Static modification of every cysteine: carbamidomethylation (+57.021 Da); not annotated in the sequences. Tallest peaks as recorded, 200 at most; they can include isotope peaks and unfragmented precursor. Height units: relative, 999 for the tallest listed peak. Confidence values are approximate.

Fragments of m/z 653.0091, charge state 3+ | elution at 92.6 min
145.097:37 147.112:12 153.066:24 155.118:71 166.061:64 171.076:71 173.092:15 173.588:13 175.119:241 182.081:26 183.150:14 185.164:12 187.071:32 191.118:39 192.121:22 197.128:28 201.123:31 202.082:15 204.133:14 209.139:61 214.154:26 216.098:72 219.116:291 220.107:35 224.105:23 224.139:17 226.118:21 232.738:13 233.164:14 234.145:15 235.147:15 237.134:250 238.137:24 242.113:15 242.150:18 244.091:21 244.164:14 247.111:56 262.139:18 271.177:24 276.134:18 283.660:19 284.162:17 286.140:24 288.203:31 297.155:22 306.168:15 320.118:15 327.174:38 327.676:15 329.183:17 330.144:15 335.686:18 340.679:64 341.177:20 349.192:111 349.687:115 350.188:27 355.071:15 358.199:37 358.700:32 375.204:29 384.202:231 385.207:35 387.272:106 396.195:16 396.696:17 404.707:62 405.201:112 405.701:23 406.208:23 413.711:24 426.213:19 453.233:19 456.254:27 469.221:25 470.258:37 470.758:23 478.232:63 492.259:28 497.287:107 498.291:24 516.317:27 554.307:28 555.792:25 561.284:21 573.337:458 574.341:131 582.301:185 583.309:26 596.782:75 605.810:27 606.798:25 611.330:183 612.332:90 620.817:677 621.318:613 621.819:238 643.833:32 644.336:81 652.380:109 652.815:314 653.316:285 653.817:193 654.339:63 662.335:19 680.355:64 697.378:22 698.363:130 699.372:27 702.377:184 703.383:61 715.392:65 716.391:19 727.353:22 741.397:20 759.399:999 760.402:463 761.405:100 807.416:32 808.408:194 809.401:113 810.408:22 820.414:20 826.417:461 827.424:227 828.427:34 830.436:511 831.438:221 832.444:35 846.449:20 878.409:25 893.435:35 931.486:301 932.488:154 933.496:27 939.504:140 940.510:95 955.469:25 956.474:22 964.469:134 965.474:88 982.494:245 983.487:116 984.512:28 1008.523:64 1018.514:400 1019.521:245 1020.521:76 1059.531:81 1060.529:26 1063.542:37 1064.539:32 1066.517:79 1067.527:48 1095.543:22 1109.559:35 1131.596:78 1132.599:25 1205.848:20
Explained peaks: 145.097 TA-CO internal, 173.092 TA internal, 175.119 y(1), 187.071 GE internal, 201.123 LS internal, 202.082 NS internal, 209.139 a(2), 214.154 QL-CO internal, 216.098 SQ internal, 237.134 b(2), 238.137 b(2) M+1, 242.150 QL internal, 244.091 GEG internal, 271.177 y(2)-NH3, 286.140 GEV internal, 288.203 y(2), 306.168 b(5)^2, 329.183 SQL internal, 340.679 b(6)-H2O^2, 349.687 b(6)^2, 350.188 b(6)^2 M+1, 375.204 FLN internal, 384.202 b(3), 385.207 b(3) M+1, 387.272 y(3), 404.707 b(7)-H2O^2, 405.201 b(7)-NH3^2, 405.701 b(7)-NH3^2 M+1, 413.711 b(7)^2, 470.258 b(8)^2, 470.758 b(8)^2 M+1, 497.287 b(4), 498.291 b(4) M+1, 516.317 y(4), 573.337 y(5), 574.341 y(5) M+1, 611.330 b(5), 612.332 b(5) M+1, 680.355 b(6)-H2O, 698.363 b(6), 699.372 b(6) M+1, 702.377 y(6), 703.383 y(6) M+1, 741.397 y(7)-H2O, 759.399 y(7), 760.402 y(7) M+1, 761.405 y(7) M+2, 808.408 b(7)-H2O, 809.401 b(7)-NH3, 810.408 b(7)-NH3 M+1, 826.417 b(7), 827.424 b(7) M+1, 828.427 b(7) M+2, 830.436 y(8), 831.438 y(8) M+1, 832.444 y(8) M+2, 931.486 y(9), 932.488 y(9) M+1, 933.496 y(9) M+2, 939.504 b(8), 940.510 b(8) M+1, 1008.523 b(9)-H2O, 1018.514 y(10), 1019.521 y(10) M+1, 1020.521 y(10) M+2, 1131.596 y(11), 1132.599 y(11) M+1
Leading candidate: VHFLNSQLSTAGEGEVLR - very high
Modified residues: none | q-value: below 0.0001 | Source protein: Uncharacterized protein (Bd0962, Q6MP98) | Position in protein: 44-61 | Protein's organism: Bdellovibrio bacteriovorus | Measured neutral mass: 1956.005 Da | Residues the ladder does not order: V1-H2

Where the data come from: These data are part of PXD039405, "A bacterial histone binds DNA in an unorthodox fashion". Conditions of this sample: organism: Bdellovibrio bacteriovorus; material: cells; extract: whole cell extract; method: Q Exactive, HCD, 120 min gradient. Digestion protease: trypsin. Fragmentation was done with HCD.